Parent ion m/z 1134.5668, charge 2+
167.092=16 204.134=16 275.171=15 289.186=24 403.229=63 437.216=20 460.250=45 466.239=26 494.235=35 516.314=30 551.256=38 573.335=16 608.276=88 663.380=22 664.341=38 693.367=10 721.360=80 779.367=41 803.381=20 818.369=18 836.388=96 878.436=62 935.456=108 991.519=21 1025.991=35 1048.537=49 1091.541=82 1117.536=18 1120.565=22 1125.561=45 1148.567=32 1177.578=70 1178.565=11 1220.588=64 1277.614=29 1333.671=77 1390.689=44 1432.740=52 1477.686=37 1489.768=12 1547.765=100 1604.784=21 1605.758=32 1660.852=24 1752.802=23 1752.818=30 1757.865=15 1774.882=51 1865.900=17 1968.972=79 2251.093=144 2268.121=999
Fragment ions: 2268.121 -> precursor, 935.456 -> b(8), 1547.765 -> y(14), 836.388 -> b(7), 608.276 -> b(5), 1091.541 -> y(10), 721.360 -> b(6), 1968.972 -> y(17), 1333.671 -> y(12), 1177.578 -> b(10), 1220.588 -> y(11), 403.229 -> y(4), 1432.740 -> y(13), 1774.882 -> y(16), 1048.537 -> b(9), 1125.561 -> precursor-H2O^2, 551.256 -> int EH[Carbamidomethyl]NI, 1477.686 -> b(13), 494.235 -> b(4), 1025.991 -> b(18)^2, 1605.758 -> b(14), 1752.818 -> b(15), 516.314 -> y(5), 466.239 -> a(4), 289.186 -> y(3), 1660.852 -> y(15), 663.380 -> y(6), 803.381 -> b(14)^2, 818.369 -> b(7)-H2O, 1865.900 -> b(16), 1757.865 -> y(16)-NH3, 693.367 -> a(6)
ID: LGEH[Carbamidomethyl]NIDVLEGNEQFINAAK
Estimated confidence: 70%
Precursor neutral mass: 2267.119 Da

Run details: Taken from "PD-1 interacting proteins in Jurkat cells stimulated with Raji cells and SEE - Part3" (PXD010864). The biological source of the sample is Homo sapiens. The sample: strain: Jurkat T cells with Raji B cells; material: cell lysate; extract: Strep-Tactin affinity purification of PD-1 complexes. Enzymatic digestion was performed using trypsin. Spectra from Orbitrap Fusion Lumos. Fragment peaks have been charge-reduced to 1+ wherever their charge could be determined.